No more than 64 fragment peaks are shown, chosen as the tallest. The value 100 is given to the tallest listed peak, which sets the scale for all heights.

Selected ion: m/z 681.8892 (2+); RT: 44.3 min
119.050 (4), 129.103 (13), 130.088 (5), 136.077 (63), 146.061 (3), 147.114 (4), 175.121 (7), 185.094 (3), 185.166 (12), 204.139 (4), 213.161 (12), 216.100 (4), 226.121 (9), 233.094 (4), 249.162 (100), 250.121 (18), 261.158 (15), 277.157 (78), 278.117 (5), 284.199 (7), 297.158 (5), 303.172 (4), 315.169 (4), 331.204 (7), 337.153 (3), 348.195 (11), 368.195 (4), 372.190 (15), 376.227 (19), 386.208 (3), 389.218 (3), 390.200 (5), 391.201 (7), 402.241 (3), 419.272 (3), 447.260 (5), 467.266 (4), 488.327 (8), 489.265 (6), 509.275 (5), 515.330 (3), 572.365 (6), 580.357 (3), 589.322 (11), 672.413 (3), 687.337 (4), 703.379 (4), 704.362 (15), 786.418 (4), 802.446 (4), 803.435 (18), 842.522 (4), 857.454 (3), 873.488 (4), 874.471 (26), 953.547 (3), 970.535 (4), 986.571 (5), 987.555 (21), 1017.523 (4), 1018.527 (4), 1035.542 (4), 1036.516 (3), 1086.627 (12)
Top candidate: YLVLAVNTVQ[+0.9840]NK
Certainty: fairly high
Modified residues: deamidation on Q10 | Molecular formula: C62H103N15O19 | Explained intensity: 71% | Source protein: DNA replication ATP-dependent helicase/nuclease DNA2 (DNA2, P51530) | Taxon: Homo sapiens | Neutral mass: 1361.764 Da | Residues whose order the peaks leave open: Y1-L2, N7-T8
Fragment assignments:
119.050 4 ?
129.103 13 y1-H2O+
130.088 5 y1-NH3+
136.077 63 Y immonium
146.061 3 ?
147.114 4 y1+
175.121 7 ?
185.094 3 ?
185.166 12 internal LV-CO
204.139 4 ?
213.161 12 internal LV
216.100 4 internal NT
226.121 9 ?
233.094 4 ?
249.162 100 a2+
250.121 18 ?
261.158 15 y2+
277.157 78 b2+
278.117 5 ?
284.199 7 internal VLA
297.158 5 internal VNT-H2O
303.172 4 ?
315.169 4 internal VNT
331.204 7 ?
337.153 3 ?
348.195 11 ?
368.195 4 ?
372.190 15 y3-H2O+
376.227 19 b3+
386.208 3 internal AVNT
389.218 3 ?
390.200 5 y3+
391.201 7 ?
402.241 3 ?
419.272 3 ?
447.260 5 ?
467.266 4 ?
488.327 8 ?
489.265 6 y4+
509.275 5 ?
515.330 3 ?
572.365 6 ?
580.357 3 ?
589.322 11 ?
672.413 3 ?
687.337 4 y6-NH3+
703.379 4 ?
704.362 15 y6+
786.418 4 ?
802.446 4 ?
803.435 18 y7+
842.522 4 ?
857.454 3 ?
873.488 4 ?
874.471 26 y8+
953.547 3 ?
970.535 4 y9-NH3+
986.571 5 ?
987.555 21 y9+
1017.523 4 ?
1018.527 4 ?
1035.542 4 ?
1036.516 3 ?
1086.627 12 y10+

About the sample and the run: Source organism: Homo sapiens. Proteolytic enzyme: trypsin. MS/MS fragmentation: HCD.